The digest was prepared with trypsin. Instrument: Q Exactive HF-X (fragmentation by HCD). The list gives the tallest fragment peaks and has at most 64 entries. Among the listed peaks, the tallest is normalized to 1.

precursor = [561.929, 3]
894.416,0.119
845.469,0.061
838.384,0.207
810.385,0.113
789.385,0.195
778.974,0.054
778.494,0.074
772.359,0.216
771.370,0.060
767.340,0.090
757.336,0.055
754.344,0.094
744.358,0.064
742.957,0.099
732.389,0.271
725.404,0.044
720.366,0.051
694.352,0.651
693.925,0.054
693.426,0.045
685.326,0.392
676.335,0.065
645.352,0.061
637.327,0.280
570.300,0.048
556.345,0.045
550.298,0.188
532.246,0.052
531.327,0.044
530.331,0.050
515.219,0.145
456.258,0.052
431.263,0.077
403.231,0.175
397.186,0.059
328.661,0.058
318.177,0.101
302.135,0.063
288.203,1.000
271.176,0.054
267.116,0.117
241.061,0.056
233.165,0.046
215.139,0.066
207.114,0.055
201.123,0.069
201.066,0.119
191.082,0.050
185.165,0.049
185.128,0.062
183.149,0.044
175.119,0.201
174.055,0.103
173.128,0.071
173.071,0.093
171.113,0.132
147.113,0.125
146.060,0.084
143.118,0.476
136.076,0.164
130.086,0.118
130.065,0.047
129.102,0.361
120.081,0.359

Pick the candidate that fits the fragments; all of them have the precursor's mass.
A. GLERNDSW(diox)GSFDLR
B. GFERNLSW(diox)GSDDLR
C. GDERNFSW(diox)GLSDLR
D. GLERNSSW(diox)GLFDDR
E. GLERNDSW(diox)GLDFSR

A, which is GLERNDSW(diox)GSFDLR. Matched b and y ions by option: 12 for A, 3 for B, 3 for C, 6 for D and 9 for E.

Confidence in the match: 90%
Ions assigned: 120.081 -> immonium F; 143.118 -> a2; 171.113 -> b2; 175.119 -> y1; 271.176 -> y2-17; 288.203 -> y2; 403.231 -> y3; 456.258 -> b4; 515.219 -> b9-18^2; 550.298 -> y4; 570.300 -> b5; 637.327 -> y5; 676.335 -> y6-18; 685.326 -> b6; 694.352 -> y6; 754.344 -> b7-18; 757.336 -> y12^2; 772.359 -> b7; 894.416 -> y7-18